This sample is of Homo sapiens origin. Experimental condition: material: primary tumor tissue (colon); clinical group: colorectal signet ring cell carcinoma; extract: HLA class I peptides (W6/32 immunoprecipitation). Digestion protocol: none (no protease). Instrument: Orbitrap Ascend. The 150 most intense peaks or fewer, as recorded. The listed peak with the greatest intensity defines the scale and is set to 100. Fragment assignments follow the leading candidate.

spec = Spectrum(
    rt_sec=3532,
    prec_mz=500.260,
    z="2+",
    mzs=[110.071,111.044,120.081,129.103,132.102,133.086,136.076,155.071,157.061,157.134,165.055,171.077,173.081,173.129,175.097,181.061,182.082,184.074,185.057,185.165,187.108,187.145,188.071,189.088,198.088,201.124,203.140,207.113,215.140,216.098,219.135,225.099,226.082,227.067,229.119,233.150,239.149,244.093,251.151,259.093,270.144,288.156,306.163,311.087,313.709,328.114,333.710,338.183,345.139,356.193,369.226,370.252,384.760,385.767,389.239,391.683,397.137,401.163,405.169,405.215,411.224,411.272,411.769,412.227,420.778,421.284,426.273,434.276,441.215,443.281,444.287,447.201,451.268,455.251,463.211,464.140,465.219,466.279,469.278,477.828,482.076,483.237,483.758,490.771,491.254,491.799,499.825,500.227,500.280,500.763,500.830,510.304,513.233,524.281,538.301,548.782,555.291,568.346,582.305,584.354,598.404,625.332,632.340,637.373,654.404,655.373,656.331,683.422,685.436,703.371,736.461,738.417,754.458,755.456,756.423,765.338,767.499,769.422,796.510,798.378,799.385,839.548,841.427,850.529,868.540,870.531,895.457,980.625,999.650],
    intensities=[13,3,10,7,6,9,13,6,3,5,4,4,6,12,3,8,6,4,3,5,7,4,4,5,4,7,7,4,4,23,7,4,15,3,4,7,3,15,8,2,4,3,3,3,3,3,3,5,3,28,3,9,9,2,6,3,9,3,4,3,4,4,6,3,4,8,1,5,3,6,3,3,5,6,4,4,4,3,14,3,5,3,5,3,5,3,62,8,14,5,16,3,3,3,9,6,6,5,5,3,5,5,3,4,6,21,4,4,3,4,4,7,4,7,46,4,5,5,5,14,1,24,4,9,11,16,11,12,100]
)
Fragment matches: 132.102 y1, 219.135 y2, 356.193 y3, 469.278 y4, 568.346 y5, 655.373 y6, 756.423 y7, 244.093 b2, 345.139 b3, 201.124 y2-H2O, 338.183 y3-H2O, 451.268 y4-H2O, 637.373 y6-H2O, 738.417 y7-H2O, 226.082 b2-H2O, 227.067 b2-NH3, 328.114 b3-NH3, 513.233 b5-H2O, 216.098 a2, 491.254 precursor-H2O^2+, 270.144 int(TSV-H2O), 288.156 int(TSV), 110.071 imm. H
Shortlist:
1. NETSVIHSL (near certain, 99%)
Share of listed intensity explained: 25%; Backbone bonds with an ion: 7 of 8; Source protein: Paternally-expressed gene 3 protein (PEG3, Q9GZU2); Position in protein: 947-955; Protein's organism: Homo sapiens; Neutral mass: 998.505 Da